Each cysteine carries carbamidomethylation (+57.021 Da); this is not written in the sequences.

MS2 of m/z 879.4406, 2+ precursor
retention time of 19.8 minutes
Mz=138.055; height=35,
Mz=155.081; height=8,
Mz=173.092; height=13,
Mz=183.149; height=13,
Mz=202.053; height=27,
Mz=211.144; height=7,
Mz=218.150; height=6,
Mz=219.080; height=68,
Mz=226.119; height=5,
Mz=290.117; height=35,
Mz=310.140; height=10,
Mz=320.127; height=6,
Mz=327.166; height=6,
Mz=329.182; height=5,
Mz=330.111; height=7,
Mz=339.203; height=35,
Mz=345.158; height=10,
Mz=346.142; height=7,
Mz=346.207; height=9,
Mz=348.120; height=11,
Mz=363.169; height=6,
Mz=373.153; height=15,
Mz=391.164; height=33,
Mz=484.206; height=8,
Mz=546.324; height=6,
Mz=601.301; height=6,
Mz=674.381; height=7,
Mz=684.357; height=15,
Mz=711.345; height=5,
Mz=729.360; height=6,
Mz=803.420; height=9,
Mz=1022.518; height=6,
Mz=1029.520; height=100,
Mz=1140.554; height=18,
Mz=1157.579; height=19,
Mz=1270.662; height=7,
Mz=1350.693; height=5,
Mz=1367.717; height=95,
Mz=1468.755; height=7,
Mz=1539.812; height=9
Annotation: 218.150 (y2 +AK), 346.207 (y3 +Q), 546.324 (y5 +TV), 674.381 (y6 +Q), 803.420 (y7 +E), 1029.520 (y9 +PE), 1157.579 (y10 +Q), 1270.662 (y11 +I), 1367.717 (y12 +P), 684.357 (y12²⁺), 1468.755 (y13 +T), 1539.812 (y14 +A), 219.080 (b2 +AM[+15.9949]), 290.117 (b3 +A), 391.164 (b4 +T), 601.301 (b6 +PI), 729.360 (b7 +Q), 329.182 (y3-NH3), 1140.554 (y10-NH3), 1350.693 (y12-NH3), 155.081 (b2-CH4SO), 226.119 (b3-CH4SO), 327.166 (b4-CH4SO), 373.153 (b4-H2O), 711.345 (b7-H2O), 363.169 (a4), 173.092 (internal AT), 183.149 (internal PI-CO), 211.144 (internal PI), 320.127 (internal M[+15.9949]AT), 339.203 (internal PIQ), 484.206 (internal QPEE)
Interpretation: AM[+15.9949]ATPIQPEEQTVQAK 0.99
Mods: oxidation on M2 | Molecular formula: C74H124N20O27S | Monoisotopic mass: 1756.8666 Da | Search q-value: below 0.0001 | Measured neutral mass: 1756.867 Da | Residues whose order the peaks leave open: A1-M2, P8-E9, T12-V13, A15-K16

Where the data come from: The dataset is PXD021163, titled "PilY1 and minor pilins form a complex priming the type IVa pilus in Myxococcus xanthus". The sample was sourced from Myxococcus xanthus DK 1622. Conditions of this sample: strain: DK1622 derivative. The peptides come from proteins digested with trypsin. The experiment used Q Exactive as its mass spectrometer.